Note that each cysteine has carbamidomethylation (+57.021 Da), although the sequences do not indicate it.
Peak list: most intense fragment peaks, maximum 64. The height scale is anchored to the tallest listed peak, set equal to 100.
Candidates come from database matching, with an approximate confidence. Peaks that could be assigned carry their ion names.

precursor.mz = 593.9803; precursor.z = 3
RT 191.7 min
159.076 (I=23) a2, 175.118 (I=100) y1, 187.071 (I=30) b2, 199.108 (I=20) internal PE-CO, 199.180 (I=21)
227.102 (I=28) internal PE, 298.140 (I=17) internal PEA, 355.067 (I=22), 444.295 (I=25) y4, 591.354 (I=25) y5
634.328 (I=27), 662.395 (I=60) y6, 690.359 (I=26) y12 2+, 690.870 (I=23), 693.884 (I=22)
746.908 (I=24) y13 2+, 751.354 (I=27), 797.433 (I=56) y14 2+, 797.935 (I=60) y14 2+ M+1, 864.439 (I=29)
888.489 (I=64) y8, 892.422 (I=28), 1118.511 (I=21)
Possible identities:
* GETLDQLLPEAFAVVR plus a sodium ion in place of a proton (+21.982 Da), site not determined (fairly high)

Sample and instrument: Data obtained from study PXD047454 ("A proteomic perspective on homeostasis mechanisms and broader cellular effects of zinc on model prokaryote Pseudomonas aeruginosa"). The sample was sourced from Pseudomonas aeruginosa PAO1. The sample: material: cells; medium: M9 minimal medium; time: 16 h (mid-log phase). Protein digestion was performed with trypsin. Instrument: Q Exactive.